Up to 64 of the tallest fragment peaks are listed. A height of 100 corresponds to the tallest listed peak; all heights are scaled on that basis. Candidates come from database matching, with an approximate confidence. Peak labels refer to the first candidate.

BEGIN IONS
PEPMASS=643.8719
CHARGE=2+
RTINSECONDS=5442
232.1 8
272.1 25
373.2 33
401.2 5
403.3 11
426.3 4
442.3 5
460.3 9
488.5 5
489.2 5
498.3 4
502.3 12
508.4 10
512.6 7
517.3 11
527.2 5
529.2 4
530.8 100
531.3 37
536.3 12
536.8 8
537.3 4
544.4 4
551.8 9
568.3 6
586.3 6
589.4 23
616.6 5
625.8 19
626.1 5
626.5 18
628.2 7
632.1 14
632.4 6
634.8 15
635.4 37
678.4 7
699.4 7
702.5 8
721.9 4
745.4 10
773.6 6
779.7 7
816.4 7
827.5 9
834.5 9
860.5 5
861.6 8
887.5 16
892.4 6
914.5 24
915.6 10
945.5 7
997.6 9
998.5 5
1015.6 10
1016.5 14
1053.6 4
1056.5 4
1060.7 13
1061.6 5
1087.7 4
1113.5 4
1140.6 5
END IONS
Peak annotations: {"y2": 272.1, "y3": 373.2, "y4-H2O": 442.3, "y4": 460.3, "b5": 508.4, "y10^2+": 530.8, "y5": 531.3, "p-H2O^2+": 634.8, "y6": 678.4, "b8": 827.5, "b9": 914.5, "b9 isotope": 915.6, "y9-H2O": 945.5, "b10-H2O": 997.6, "b10-H2O isotope": 998.5, "b10": 1015.6, "y10": 1060.7, "y10 isotope": 1061.6}
Match: LLPAITFASTPR 99%
Formula: C60H99N15O16
Calculated monoisotopic mass: 1285.7394 Da
Precursor error: -7.9 ppm
Intensity explained: 46%
Bonds covered: 7 of 11
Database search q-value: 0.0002
Protein match: DNA-directed RNA polymerases I and III subunit RPAC1 (AB1Y20_001886, A0AB34JA30)
Location: 242-253
Species: Prymnesium parvum
Stretches of unproven order: P3-I5, P11-R12

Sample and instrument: In terms of species, the sample is from Prymnesium parvum. Sample conditions: strain: 12B1; material: lyophilized cell pellet; extract: tryptic peptides (urea/SDS lysate). Digestion: trypsin. The measurements used Orbitrap Fusion as the mass spectrometer and CID for fragmentation. Expect fragment mass errors of up to 0.5 m/z.